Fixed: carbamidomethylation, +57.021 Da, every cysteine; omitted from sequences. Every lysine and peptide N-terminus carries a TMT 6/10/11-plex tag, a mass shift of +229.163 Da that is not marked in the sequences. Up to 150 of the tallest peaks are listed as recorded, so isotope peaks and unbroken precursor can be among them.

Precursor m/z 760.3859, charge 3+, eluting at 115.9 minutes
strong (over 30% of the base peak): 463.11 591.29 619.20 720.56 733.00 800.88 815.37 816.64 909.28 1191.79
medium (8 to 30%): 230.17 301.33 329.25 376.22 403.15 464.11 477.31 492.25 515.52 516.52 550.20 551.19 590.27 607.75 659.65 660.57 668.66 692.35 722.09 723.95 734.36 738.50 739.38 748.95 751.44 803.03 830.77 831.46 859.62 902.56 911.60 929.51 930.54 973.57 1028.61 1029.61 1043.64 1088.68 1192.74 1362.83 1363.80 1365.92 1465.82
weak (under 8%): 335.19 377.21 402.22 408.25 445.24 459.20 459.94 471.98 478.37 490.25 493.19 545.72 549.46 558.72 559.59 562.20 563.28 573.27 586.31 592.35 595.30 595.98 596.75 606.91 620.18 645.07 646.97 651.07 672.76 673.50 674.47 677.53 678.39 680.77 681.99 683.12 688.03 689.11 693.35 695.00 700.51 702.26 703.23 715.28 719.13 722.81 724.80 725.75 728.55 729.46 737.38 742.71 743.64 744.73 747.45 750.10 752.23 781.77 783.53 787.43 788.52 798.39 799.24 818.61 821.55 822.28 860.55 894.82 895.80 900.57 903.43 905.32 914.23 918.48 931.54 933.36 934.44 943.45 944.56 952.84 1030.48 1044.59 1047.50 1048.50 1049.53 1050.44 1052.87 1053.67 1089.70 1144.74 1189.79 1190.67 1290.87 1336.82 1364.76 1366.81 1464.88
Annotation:
* 335.19 = y2
* 463.11 = y3
* 562.20 = y4
* 619.20 = y5
* 815.37 = y7
* 943.45 = y8
* 1191.79 = y10
* 329.25 = b1
* 573.27 = b3
* 674.47 = b4
* 787.43 = b5
* 902.56 = b6
* 973.57 = b7
* 1088.68 = b8
* 668.66 = b10^2
* 733.00 = b11^2
* 830.77 = b13^2
* 859.62 = b14^2
* 909.28 = b15^2
* 723.95 = b11-H2O^2
* 464.11 = y3 iso1
* 620.18 = y5 iso1
* 903.43 = b6 iso1
* 944.56 = y8 iso1
* 1089.70 = b8 iso1
* 1192.74 = y10 iso1
First choice: VLMTLDADTM[Oxidation]QPVGVQCR [near certain]
Elemental formula: C92[13C]4H164N25[15N]O31S3 | Theoretical neutral mass: 2278.1323 Da | Mass error: +1.6 ppm | Cleavages seen: 13 of 17 | Protein match: 26S proteasome non-ATPase regulatory subunit 2 (PAPYR_8540, A0ABQ8UAF9) | Residues: 591-608 | Taxon: Paratrimastix pyriformis | Neutral mass: 2278.136 Da

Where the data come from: The biological material was derived from Paratrimastix pyriformis. Sample conditions: material: cells; tmt channels: differential centrifugation subcellular fractions (LOPIT). enzyme=trypsin. Fragment spectra were generated by CID and measured on Orbitrap Fusion. The fragment scans are low resolution (about ±0.5 m/z).